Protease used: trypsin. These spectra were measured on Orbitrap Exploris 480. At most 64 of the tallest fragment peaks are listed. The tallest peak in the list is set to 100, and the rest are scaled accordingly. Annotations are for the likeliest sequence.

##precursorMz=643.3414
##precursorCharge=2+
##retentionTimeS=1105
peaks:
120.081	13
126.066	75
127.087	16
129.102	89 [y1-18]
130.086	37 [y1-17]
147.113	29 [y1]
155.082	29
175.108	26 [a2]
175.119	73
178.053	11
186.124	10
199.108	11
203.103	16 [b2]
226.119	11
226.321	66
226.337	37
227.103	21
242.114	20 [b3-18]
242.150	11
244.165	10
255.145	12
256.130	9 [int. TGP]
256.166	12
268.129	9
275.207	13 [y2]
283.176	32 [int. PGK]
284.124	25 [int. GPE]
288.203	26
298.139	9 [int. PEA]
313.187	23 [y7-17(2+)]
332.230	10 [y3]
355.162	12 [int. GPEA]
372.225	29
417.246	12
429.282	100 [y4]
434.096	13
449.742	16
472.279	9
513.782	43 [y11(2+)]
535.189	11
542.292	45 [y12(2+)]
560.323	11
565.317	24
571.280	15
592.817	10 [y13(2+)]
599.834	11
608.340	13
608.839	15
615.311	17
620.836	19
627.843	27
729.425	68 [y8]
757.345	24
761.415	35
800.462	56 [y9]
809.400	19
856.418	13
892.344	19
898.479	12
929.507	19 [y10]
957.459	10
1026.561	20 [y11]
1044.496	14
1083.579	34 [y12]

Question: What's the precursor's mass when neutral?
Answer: 1284.668 Da, found by subtracting 1.00728 from the m/z and multiplying the difference by 2.

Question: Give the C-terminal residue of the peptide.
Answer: K, lysine.

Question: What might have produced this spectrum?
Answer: TTGPEASGGVPGKK
Certainty: 99%
Other contenders: -